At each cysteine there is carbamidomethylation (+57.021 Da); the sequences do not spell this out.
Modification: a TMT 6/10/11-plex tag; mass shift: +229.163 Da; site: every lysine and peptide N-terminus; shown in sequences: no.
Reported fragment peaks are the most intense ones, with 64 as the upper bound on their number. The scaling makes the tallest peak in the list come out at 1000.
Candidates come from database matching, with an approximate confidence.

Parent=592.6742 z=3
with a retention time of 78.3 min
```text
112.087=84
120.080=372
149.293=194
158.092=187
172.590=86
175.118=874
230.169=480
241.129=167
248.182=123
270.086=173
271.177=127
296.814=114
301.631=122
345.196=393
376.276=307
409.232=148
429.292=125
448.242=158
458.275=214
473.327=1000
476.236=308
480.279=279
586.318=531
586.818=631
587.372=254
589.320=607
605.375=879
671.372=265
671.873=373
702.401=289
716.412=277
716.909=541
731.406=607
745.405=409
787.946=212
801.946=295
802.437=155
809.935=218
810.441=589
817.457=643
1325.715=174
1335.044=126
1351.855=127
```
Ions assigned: 175.118 (y1), 605.375 (y5), 817.457 (y7), 409.232 (y7++), 716.412 (y12++), 345.196 (b1), 476.236 (b2), 589.320 (b3), 702.401 (b4), 480.279 (b6++), 586.318 (b8++), 671.372 (b10++), 158.092 (y1-NH3), 271.177 (y2-NH3), 448.242 (a2), 112.087 (R-NH3 immonium), 120.080 (F immonium), 230.169 (cleaved tag), 586.818 (b8++ 13C), 671.873 (b10++ 13C)
Best hit: DMIITRPDIGFLR
Confidence in the match: high
Mods: only the fixed ones | Monoisotopic mass: 1774.9967 Da | Mass error: +2.3 ppm | Intensity explained: 56% | Backbone bonds with an ion: 8 of 12

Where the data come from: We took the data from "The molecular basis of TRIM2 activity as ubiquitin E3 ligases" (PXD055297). The study's record names Homo sapiens and Mus musculus. Experimental condition: method: TMT isobaric labelling, high pH reversed-phase fractionation, nanoLC-MS/MS DDA; fraction: fraction 3. Protein cleavage by trypsin. The method of fragmentation was HCD.